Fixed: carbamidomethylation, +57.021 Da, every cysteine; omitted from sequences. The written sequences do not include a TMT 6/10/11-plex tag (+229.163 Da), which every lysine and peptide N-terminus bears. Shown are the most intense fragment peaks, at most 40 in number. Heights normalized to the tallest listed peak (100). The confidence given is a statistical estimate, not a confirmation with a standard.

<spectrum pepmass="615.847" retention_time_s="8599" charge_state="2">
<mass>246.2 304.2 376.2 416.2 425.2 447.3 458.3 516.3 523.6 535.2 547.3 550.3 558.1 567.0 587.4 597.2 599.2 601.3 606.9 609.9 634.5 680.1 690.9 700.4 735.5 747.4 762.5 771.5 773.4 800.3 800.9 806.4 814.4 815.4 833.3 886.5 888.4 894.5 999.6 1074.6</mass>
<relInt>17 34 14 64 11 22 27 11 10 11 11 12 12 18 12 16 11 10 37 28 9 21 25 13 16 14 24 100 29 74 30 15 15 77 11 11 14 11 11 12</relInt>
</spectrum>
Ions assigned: 416.2 is y4 | 458.3 is b2 | 587.4 is b3 | 606.9 is parent-H2O^2+ | 700.4 is b4 | 773.4 is y7 | 815.4 is b5 | 886.5 is b6 | 888.4 is y8 | 999.6 is b7
Peptide: IDEIDAIGR
Match confidence: almost certain
Matched intensity: 32% | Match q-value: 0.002 | Neutral mass: 1229.679 Da

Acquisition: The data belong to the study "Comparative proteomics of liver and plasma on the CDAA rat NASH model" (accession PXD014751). The sample is from Rattus norvegicus. Conditions of this sample: strain: Han Wistar (RjHan:WI); time: 12 weeks on diet; diet: CDAA and CSAA animals mixed in one TMT plex. The protease used was trypsin. MS instrument: Orbitrap Fusion Lumos | fragmentation: CID. Fragment m/z values are accurate only to about 0.5.